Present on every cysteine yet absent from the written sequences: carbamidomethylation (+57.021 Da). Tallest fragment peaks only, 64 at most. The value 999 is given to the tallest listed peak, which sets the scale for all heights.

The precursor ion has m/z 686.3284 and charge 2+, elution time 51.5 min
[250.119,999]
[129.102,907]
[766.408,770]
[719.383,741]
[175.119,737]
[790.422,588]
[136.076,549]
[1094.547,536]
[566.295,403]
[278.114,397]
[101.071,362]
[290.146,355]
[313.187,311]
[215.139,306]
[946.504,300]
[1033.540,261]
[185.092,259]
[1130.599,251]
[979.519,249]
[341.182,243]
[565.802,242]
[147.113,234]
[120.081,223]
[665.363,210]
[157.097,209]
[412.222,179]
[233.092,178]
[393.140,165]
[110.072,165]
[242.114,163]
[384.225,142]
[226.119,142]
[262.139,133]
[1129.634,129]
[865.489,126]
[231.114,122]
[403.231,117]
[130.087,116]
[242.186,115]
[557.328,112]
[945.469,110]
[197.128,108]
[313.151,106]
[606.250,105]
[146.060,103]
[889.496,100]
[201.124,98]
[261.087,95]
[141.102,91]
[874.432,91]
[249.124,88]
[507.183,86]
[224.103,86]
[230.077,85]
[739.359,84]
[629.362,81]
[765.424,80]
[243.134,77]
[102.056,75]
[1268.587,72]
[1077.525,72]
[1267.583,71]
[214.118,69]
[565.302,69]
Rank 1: NYDNVTVYLN(+0.98)R
Certainty: confident, 99%
Modified residues: deamidation on N10; Precursor error: -3.2 ppm; Observed mass: 1370.642 Da; Order not fixed by the main ion series: N1-Y2
Fragment ions: 175.119 y1 +R, 290.146 y2 +N(+0.98), 403.231 y3 +L, 566.295 y4 +Y, 665.363 y5 +V, 766.408 y6 +T, 979.519 y8 +NV, 1094.547 y9 +D, 278.114 b2 +NY, 393.140 b3 +D, 507.183 b4 +N, 606.250 b5 +V, 1077.525 y9-NH3, 261.087 b2-NH3, 250.119 a2, 201.124 int. VT, 214.118 int. NV, 230.077 int. DN, 136.076 immonium Y

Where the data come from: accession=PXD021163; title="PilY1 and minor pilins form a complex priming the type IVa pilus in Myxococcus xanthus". Sample source (organism): Myxococcus xanthus DK 1622. Sample conditions: strain: DK1622 derivative. Digestion protease: trypsin. Measured on Q Exactive.